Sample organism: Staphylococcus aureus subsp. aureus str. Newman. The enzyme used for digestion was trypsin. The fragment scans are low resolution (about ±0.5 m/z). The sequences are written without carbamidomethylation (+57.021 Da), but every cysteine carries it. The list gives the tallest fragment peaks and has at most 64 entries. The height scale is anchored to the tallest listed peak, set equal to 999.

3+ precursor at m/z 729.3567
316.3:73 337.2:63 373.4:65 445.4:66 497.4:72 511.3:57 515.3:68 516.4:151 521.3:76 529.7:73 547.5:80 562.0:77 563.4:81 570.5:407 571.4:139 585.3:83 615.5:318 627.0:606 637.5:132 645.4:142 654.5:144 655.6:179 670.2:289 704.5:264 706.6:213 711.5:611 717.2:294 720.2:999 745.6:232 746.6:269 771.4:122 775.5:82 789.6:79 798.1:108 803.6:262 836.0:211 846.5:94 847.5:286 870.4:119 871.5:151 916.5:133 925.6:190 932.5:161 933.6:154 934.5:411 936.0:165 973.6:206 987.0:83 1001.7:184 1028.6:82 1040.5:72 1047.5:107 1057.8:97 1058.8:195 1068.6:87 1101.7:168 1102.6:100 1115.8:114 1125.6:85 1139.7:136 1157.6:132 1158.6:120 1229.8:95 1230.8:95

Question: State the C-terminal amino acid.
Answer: R, arginine.

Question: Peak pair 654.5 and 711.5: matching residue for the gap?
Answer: That is a gap of 57.0, so it matches glycine (G) (residue mass 57.0).

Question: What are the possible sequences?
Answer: K[Label:13C(6)15N(2)]AEPGYGPLFAISDSEAEMR[Label:13C(6)15N(4)], probability 99%

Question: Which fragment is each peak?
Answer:
711.5,b7
627.0,b12^2
934.5,y8
570.5,b11^2
847.5,y7
836.0,b16^2
925.6,y17^2
1001.7,b19^2
936.0,b18^2
516.4,y4
871.5,b17^2
654.5,b6
645.4,y5
1139.7,b11
916.5,y8-H2O or y17-H2O^2
771.4,b15^2
1047.5,y9
1068.6,b10
316.3,y2
445.4,y3
337.2,b3

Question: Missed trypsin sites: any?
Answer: No, none.